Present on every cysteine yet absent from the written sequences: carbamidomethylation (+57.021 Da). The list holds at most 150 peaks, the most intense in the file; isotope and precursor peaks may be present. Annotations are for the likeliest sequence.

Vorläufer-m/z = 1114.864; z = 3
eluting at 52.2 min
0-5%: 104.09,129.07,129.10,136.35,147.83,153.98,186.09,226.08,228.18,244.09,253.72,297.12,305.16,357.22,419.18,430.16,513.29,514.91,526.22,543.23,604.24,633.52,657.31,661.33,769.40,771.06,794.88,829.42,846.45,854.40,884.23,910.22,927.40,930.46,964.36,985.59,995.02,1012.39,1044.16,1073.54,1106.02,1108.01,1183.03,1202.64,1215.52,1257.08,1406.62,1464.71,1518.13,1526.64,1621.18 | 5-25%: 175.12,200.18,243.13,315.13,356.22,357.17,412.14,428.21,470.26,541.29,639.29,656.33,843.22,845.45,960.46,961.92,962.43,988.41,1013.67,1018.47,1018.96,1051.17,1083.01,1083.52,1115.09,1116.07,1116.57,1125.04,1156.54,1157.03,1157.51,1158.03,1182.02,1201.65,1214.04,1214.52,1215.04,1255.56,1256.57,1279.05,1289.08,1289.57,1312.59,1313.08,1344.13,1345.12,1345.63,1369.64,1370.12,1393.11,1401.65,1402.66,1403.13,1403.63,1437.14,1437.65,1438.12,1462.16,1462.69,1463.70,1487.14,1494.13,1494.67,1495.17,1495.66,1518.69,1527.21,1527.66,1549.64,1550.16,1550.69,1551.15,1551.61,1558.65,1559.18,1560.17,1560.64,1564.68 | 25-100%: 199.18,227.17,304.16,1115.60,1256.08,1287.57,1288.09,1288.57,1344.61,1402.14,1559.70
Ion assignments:
y1: 175.12
y2: 304.16
y3: 419.18
y5: 661.33
y7: 845.45
y8: 960.46
y9: 1073.54
y10: 1201.65
y14(2+): 854.40
y16(2+): 961.92
y17(2+): 1018.47
y18(2+): 1083.01
y19(2+): 1156.54
y20(2+): 1214.04
y21(2+): 1287.57
y22(2+): 1344.13
y23(2+): 1401.65
y24(2+): 1437.14
b2: 227.17
b3: 356.22
b4: 470.26
b5: 541.29
b6: 656.33
b7: 769.40
b25(2+): 1462.69
y21-NH3(2+): 1279.05
y23-CH4SO(2+): 1369.64
y23-NH3(2+): 1393.11
y26-NH3(2+): 1550.16
b6-NH3: 639.29
a2: 199.18
int NA: 186.09
int IE: 243.13
int EN: 244.09
int ENA-H2O: 297.12
int ENA: 315.13
int IEN: 357.17
int IENA: 428.21
int ENAD: 430.16
a2 isotope: 200.18
b2 isotope: 228.18
b3 isotope: 357.22
y7 isotope: 846.45
y16(2+) isotope: 962.43
y17(2+) isotope: 1018.96
y18(2+) isotope: 1083.52
y19(2+) isotope: 1157.03
y23(2+) isotope: 1402.14
Rank 1: IIENADIFDFELSQEDM(ox)DKIDALNKDER
Reliability: 99%
PTMs: oxidation on M17
Elemental formula: C143H224N36O54S
Explained intensity: 44%
Cleavages seen: 20 of 27
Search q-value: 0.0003
Organism: Bacillus subtilis
Residues the ladder does not order: S13-Q14, E15-D18, A22-L23, N24-K25

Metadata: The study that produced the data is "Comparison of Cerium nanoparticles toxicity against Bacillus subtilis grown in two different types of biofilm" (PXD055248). The specimen is from Bacillus subtilis. The sample: strain: NCIB3610. Enzymatic digestion was performed using trypsin. The mass spectrometer was Q Exactive.